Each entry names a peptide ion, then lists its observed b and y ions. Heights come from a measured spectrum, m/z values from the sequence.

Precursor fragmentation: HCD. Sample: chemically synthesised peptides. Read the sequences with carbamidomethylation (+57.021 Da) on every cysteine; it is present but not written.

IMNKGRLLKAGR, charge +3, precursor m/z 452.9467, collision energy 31
BEGIN PEAKS
175.119/105 (y1)
216.140/9 (y4^2)
245.132/48 (b2)
303.178/30 (y3)
350.700/7 (b6^2)
407.275/13 (y7^2)
431.272/99 (y4)
435.785/159 (y8^2)
499.833/177 (y9^2)
544.357/14 (y5)
556.854/999 (y10^2)
622.374/867 (y11^2)
657.441/12 (y6)
END PEAKS

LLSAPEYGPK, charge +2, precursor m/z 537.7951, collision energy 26
BEGIN PEAKS
147.113/1 (y1)
227.175/287 (b2)
244.166/6 (y2)
301.187/16 (y3)
314.207/45 (b3)
345.676/54 (y6^2)
381.195/7 (y7^2)
385.245/10 (b4)
424.711/4 (y8^2)
464.250/25 (y4)
481.253/18 (y9^2)
593.293/5 (y5)
690.346/273 (y6)
761.383/92 (y7)
848.415/999 (y8)
961.499/66 (y9)
END PEAKS

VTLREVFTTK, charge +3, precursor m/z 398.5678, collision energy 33
BEGIN PEAKS
147.113/999 (y1)
175.108/29 (y3^2)
201.123/105 (b2)
235.658/11 (b4^2)
248.160/460 (y2)
300.179/16 (b5^2)
349.208/216 (y3)
440.748/33 (y7^2)
470.309/88 (b4)
496.277/134 (y4)
497.290/386 (y8^2)
547.814/919 (y9^2)
595.345/24 (y5)
599.351/410 (b5)
698.420/40 (b6)
724.388/35 (y6)
880.489/20 (y7)
END PEAKS

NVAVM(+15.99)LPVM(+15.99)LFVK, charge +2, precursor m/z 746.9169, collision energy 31
BEGIN PEAKS
147.113/125 (y1)
214.119/999 (b2)
246.181/77 (y2)
285.156/877 (b3)
384.224/171 (b4)
393.250/124 (y3)
425.249/28 (y7^2)
506.334/97 (y4)
531.260/100 (b5)
555.309/29 (y9^2)
640.361/21 (y11^2)
644.344/45 (b6)
653.369/99 (y5)
752.438/41 (y6)
849.490/941 (y7)
962.574/301 (y8)
1109.610/277 (y9)
1208.678/126 (y10)
1279.715/137 (y11)
END PEAKS

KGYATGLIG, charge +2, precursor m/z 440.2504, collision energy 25
BEGIN PEAKS
189.123/160 (y2)
302.207/1 (y3)
346.192/35 (b7^2)
349.187/2 (b3)
359.229/1 (y4)
402.734/8 (b8^2)
420.224/8 (b4)
460.277/1 (y5)
521.272/10 (b5)
578.293/121 (b6)
691.377/999 (b7)
804.461/26 (b8)
END PEAKS

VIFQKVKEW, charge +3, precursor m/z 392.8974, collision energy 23
BEGIN PEAKS
205.097/662 (y1)
213.160/168 (b2)
462.235/84 (y3)
482.766/999 (y7^2)
539.308/480 (y8^2)
561.303/81 (y4)
689.398/190 (y5)
817.457/50 (y6)
END PEAKS

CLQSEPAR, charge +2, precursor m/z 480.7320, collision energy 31
BEGIN PEAKS
175.119/112 (y1)
274.122/255 (b2)
343.209/372 (y3)
402.181/109 (b3)
472.251/107 (y4)
559.283/652 (y5)
687.342/999 (y6)
800.426/101 (y7)
END PEAKS